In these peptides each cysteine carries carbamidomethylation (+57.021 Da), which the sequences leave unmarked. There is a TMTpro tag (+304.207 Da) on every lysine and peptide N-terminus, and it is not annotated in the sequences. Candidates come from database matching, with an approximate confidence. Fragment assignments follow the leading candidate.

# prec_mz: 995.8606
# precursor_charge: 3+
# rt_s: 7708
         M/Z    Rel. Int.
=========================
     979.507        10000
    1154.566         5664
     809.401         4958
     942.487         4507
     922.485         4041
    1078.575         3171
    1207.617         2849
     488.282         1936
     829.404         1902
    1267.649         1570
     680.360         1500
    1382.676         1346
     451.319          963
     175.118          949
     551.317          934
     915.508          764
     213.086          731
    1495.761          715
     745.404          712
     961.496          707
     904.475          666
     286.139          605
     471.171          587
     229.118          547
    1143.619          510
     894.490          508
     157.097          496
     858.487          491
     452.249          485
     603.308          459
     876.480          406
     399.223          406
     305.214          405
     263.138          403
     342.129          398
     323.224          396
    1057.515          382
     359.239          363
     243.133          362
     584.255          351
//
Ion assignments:
- 175.118: y1 +R
- 359.239: y3 +LA
- 488.282: y4 +E
- 603.308: y5 +D
- 829.404: y7 +PE
- 942.487: y8 +L
- 1057.515: y9 +D
- 1154.566: y10 +P
- 1267.649: y11 +L
- 1382.676: y12 +D
- 1495.761: y13 +L
- 452.249: b1 +M(ox)
- 551.317: b2 +V
- 680.360: b3 +E
- 809.401: b4 +E
- 922.485: b5 +I
- 979.507: b6 +G
- 1078.575: b7 +V
- 1207.617: b8 +E
- 745.404: b4-64
- 858.487: b5-64
- 904.475: b5-18
- 915.508: b6-64
- 961.496: b6-18
- 1143.619: b8-64
- 894.490: a5
- 157.097: int. GV
- 213.086: int. PD
- 229.118: int. VE
- 243.133: int. EI
- 286.139: int. GVE
- 342.129: int. PED
- 399.223: int. EIGV
- 471.171: int. PEDE
- 584.255: int. PEDEL
- 305.214: tag ion
Matches: {"M(ox)VEEIGVELAVLDLPDLPEDELAR": "99%"}
Chemical formula: C125[13C]7H218N28[15N]2O45S
Theoretical neutral mass: 2984.5589 Da
Error: +0.4 ppm
Matched intensity: 96%
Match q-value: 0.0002
Neutral mass: 2984.560 Da

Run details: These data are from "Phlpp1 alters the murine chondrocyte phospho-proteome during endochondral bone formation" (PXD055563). Species sampled: Mus musculus. Sample details: material: chondrocytes; extract: total protein (unenriched); fraction: 03. The protease used was trypsin. Instrument used: Orbitrap Fusion Lumos.